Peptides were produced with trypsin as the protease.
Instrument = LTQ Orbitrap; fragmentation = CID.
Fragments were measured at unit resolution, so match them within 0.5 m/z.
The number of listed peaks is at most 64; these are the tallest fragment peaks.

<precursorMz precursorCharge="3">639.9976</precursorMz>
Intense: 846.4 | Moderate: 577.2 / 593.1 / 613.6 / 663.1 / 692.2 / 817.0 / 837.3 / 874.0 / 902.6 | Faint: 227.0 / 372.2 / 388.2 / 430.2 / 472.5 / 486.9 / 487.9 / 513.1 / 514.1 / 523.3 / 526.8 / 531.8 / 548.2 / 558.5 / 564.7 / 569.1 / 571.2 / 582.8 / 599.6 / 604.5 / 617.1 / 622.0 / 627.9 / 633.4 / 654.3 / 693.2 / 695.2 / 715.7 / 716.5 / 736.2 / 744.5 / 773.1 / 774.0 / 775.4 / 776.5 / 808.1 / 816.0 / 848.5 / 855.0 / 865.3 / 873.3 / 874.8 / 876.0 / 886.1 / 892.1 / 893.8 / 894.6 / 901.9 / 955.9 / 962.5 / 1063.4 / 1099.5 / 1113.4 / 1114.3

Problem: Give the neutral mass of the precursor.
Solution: Subtract 1.00728 from the m/z and multiply the result by 3: 1916.971 Da.

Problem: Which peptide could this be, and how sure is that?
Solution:
  IIPDHVSAETYVYPGEK, 99%

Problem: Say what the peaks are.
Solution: 430.2 (y4); 593.1 (y5); 692.2 (y6); 846.4 (y15^2); 902.6 (y16^2); 227.0 (b2); 1063.4 (b10); 893.8 (y16-H2O^2); 663.1 (b12^2 or y12-H2O^2); 837.3 (y7-H2O or y15-H2O^2); 693.2 (y6 iso1)

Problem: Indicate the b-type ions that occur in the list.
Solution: b2 and b10.

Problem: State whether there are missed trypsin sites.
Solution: No.

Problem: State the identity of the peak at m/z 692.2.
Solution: m/z 692.2 is labelled y6, which refers to the last 6 residues (VYPGEK), charge 1+.

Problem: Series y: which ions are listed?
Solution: y4, y5, y6, y15 and y16.